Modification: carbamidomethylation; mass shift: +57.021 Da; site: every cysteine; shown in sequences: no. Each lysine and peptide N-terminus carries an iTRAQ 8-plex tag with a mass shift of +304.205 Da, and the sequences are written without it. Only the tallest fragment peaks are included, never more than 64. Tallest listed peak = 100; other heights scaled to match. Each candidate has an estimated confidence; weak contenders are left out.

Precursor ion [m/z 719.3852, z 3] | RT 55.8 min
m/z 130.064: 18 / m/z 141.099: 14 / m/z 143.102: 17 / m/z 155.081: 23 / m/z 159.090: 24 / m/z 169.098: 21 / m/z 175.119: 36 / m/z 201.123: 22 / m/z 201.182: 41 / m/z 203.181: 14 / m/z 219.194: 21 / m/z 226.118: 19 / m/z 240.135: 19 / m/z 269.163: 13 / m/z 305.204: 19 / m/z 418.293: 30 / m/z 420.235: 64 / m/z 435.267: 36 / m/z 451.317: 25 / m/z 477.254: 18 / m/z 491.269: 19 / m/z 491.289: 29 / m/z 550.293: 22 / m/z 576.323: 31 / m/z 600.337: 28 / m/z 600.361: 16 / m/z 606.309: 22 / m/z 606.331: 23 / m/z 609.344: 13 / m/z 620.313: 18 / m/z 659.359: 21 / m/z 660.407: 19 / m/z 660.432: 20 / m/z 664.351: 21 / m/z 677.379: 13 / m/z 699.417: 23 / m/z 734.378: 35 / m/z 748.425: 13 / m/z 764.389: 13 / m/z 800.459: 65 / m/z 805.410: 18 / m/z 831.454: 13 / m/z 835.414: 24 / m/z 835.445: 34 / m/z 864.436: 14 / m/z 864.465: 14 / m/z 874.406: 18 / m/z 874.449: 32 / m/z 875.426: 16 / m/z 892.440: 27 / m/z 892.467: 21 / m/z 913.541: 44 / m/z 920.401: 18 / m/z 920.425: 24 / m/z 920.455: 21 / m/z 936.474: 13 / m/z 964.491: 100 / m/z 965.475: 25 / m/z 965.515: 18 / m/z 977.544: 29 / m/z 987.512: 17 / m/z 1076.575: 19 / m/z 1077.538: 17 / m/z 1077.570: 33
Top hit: LIELSSSWTPELSSFR, probable
PTMs: only the fixed ones; Monoisotopic mass: 2155.1468 Da; Cleavages seen: 6 of 15; Protein match: Coilin tudor domain-containing protein (Ahy_A10g050395, A0A445B991); Residues: 412-427; Observed mass: 2155.134 Da
Annotated peaks:
mz,ion
159.090,imm W
175.119,y1
418.293,b1
609.344,y5
660.432,b3
835.445,y7
936.474,y8

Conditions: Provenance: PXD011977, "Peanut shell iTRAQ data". Sample from Arachis hypogaea. The sample: run type: fraction series; material: shell; extract: high-pH reversed-phase peptide fraction; itraq channels: mixed treatment conditions. Proteolytic enzyme: trypsin. The experiment used TripleTOF 5600 as its mass spectrometer.